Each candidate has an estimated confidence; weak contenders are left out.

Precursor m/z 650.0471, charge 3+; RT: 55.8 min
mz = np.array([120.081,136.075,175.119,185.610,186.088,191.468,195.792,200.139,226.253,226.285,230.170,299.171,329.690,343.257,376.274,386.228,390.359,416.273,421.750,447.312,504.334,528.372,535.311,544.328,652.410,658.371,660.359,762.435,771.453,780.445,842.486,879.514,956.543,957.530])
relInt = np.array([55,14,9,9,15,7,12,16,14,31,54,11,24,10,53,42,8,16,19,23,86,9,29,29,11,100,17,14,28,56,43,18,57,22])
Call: [TMT6plex]-SVQNLANLVEFGAK[TMT6plex], very high
Formula: C82[13C]8H148N20[15N]2O25
Mass error: -0.0 ppm
Bonds covered: 11 of 13
Protein's organism: Homo sapiens
Measured neutral mass: 1947.119 Da
Order taken from the database: S1-V2, E10-F11
Identified fragments:
ion	m/z
immonium F	120.081
internal AN	186.088
intact tag	230.170
internal NLA	299.171
y1	376.274
b2	416.273
y2	447.312
y3	504.334
b3	544.328
b4	658.371
y5-H2O	762.435
b5	771.453
y5	780.445
b6	842.486
y6	879.514
b7	956.543

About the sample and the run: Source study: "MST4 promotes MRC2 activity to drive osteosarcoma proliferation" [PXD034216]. The specimen is from Homo sapiens. Recorded for this sample: strain: SaOS-2; material: osteosarcoma cells; tmt mix: MST4 overexpression and empty vector control, three replicates each. The protein sample was treated with trypsin for digestion. The fragmentation method was HCD, and the measurements were made on Orbitrap Fusion.